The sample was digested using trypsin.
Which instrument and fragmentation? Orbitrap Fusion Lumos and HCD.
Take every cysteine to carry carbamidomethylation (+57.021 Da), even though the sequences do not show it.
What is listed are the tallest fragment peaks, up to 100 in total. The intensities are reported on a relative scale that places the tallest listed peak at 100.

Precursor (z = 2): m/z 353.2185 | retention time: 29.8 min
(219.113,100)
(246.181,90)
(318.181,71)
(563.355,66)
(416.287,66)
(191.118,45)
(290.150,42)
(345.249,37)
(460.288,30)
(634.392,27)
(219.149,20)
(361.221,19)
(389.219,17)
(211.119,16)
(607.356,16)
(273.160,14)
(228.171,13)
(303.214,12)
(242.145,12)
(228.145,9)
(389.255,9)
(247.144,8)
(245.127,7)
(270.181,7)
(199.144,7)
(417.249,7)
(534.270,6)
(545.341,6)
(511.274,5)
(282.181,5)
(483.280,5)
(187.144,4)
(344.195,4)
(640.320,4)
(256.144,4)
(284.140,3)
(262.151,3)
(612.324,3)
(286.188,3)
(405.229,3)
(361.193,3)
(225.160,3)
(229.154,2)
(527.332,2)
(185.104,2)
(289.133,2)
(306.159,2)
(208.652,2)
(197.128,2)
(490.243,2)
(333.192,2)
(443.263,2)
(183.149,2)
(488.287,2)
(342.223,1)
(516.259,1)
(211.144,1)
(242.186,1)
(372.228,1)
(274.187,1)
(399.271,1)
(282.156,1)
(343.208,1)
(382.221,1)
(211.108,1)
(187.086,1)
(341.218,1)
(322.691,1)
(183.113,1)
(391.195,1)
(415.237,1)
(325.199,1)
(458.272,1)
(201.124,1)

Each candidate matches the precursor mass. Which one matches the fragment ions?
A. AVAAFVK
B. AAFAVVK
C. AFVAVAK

AAFAVVK (B).

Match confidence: fairly high
Matched peaks: y2-18 = 228.17, y2-17 = 229.15, y2 = 246.18, a3 = 262.15, int(AVV) = 270.18, y5(2+) = 282.18, b3 = 290.15, int(FAV) = 318.18, y3 = 345.25, int(AFAV) = 389.22, y4 = 416.29, int(FAVV) = 417.25, y5 = 563.36, y6 = 634.39
Probable co-eluting peptide: ARPWELKR, 3+, precursor 352.54. Ions: b2 = 228.15, y2 = 303.21, b3 = 325.20, b4 = 511.27, y4 = 545.34, b5 = 640.32